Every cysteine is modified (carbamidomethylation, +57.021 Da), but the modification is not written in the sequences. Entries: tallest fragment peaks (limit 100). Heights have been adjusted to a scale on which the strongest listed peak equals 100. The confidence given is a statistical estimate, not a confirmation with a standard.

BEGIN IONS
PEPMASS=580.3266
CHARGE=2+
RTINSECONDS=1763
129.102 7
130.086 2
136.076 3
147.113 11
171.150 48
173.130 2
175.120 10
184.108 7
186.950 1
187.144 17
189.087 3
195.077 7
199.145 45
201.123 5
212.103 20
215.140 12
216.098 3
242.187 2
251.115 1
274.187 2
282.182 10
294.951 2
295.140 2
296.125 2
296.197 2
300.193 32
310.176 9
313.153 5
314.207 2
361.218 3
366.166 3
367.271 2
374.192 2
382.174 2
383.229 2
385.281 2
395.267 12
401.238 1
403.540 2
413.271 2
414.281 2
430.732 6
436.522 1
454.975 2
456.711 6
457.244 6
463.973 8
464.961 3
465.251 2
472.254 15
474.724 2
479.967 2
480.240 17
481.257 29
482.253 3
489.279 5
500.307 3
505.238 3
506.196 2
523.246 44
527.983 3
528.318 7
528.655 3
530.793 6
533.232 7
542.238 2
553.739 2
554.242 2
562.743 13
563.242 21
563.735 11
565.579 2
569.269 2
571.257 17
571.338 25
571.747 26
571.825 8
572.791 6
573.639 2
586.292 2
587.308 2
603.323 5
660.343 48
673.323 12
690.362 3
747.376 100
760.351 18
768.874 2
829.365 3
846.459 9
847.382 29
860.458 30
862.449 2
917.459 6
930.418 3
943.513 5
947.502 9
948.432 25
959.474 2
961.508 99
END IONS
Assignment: VVTLSGNQSVR, confident, 99%
PTMs: none
Calculated monoisotopic mass: 1158.6357 Da
Mass error: +2.6 ppm
Share of listed intensity explained: 53%
Bonds covered: 10 of 10
Source protein: ATP-dependent 6-phosphofructokinase, liver type (PFKL, P17858)
Protein positions: 335-345
Organism: Homo sapiens
Neutral mass: 1158.639 Da
Residues the ladder does not order: none
Interpreted peaks:
171.150 a2
173.130 internal-VT-CO
175.120 y1
187.144 internal-TL-CO
199.145 b2
201.123 internal-VT
215.140 internal-TL
216.098 internal-QS
274.187 y2
282.182 b3-H2O
296.197 internal-VTL-H2O
300.193 b3
314.207 internal-VTL
361.218 y3
374.192 y7^2
395.267 b4-H2O
401.238 internal-VTLS
430.732 y8^2
472.254 y4-NH3
481.257 y9^2
489.279 y4
500.307 b5
530.793 y10^2
586.292 y5-NH3
603.323 y5
660.343 y6
747.376 y7
860.458 y8
961.508 y9

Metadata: The sample comes from Homo sapiens. MS2 fragmentation method: HCD.